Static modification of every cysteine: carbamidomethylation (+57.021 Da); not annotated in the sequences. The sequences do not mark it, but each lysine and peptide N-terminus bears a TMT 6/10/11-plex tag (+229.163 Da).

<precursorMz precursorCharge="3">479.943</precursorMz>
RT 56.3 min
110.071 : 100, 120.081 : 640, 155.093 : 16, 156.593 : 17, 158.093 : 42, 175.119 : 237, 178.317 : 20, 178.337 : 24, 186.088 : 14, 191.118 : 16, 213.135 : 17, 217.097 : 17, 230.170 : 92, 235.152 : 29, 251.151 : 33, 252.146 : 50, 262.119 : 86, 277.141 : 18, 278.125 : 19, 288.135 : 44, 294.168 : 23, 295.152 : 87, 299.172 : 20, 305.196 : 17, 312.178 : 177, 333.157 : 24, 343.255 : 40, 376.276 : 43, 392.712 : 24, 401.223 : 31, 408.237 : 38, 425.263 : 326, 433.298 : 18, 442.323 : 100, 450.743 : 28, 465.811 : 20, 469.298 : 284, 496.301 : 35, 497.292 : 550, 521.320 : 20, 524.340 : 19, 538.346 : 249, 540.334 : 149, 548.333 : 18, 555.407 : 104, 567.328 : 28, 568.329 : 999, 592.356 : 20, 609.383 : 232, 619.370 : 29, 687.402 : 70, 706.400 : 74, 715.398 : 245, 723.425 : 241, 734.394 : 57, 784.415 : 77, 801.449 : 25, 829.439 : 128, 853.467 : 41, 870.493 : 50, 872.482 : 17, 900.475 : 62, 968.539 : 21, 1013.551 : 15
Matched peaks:
110.071: imm. H
120.081: imm. F
156.593: y2^2
158.093: y1-NH3
175.119: y1
186.088: internal NA
213.135: y3^2
230.170: tag ion
251.151: internal IH
262.119: internal FN
294.168: y2-H2O
295.152: y2-NH3
299.172: internal NAL
305.196: y5^2
312.178: y2
333.157: internal AFN
408.237: y3-NH3
425.263: y3
469.298: a3
497.292: b3
521.320: y4-NH3
538.346: y4
540.334: a4
568.329: b4
592.356: y5-NH3
609.383: y5
687.402: a5
706.400: y6-NH3
715.398: b5
723.425: y6
801.449: a6
829.439: b6
853.467: y7-NH3
870.493: y7
872.482: a7
900.475: b7
Putative peptide: D[Dehydrated]GLAFNALIHR [85%] or something else [15%]
PTMs: dehydration on D1; Formula: C63[13C]4H105N18[15N]O16; Monoisotopic mass: 1436.8091 Da; Share of listed intensity explained: 85%; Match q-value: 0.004; Precursor neutral mass: 1436.807 Da; Residues the ladder does not order: D1-L3

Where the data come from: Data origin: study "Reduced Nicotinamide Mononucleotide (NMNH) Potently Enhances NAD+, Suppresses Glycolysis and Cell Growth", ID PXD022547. The sample comes from Homo sapiens. Sample conditions: material: cultured cells. The proteins underwent trypsin digestion. Precursors were fragmented using HCD; instrument: Orbitrap Fusion Lumos.